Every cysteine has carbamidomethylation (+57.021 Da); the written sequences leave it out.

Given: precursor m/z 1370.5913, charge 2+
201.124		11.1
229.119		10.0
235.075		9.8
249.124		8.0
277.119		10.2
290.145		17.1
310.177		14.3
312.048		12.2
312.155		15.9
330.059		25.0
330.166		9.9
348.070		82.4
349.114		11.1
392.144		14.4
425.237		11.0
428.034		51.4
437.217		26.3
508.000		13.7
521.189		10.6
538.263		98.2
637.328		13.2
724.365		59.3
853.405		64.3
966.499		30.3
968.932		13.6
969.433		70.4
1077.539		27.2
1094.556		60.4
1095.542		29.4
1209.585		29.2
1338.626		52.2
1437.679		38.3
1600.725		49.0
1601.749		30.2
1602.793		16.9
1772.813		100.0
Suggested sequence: FEDESM[+15.9949]NVGDYVEDQIESVTFDR, 90%
Modified residues: oxidation on M6; Matched intensity: 67%; Backbone bonds with an ion: 16 of 22; Residues whose order the peaks leave open: F1-E2, S5-V8, G9-D10, D22-R23
Fragment matches: 290.15 = y2 | 437.22 = y3 | 538.26 = y4 | 637.33 = y5 | 724.37 = y6 | 853.41 = y7 | 966.50 = y8 | 1094.56 = y9 | 1209.59 = y10 | 1338.63 = y11 | 1437.68 = y12 | 1600.73 = y13 | 1772.81 = y15 | 277.12 = b2 | 392.14 = b3 | 521.19 = b4 | 1077.54 = y9-NH3 | 249.12 = a2 | 201.12 = int. VT | 229.12 = int. VE | 235.08 = int. SM[+15.9949] | 312.16 = int. IES-H2O | 330.17 = int. IES

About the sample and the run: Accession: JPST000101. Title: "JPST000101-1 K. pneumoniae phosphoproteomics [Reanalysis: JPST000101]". Sample: Klebsiella pneumoniae. Conditions of this sample: extract: phosphopeptide enrichment. The protease here was trypsin. What were the spectra measured on? TripleTOF 5600.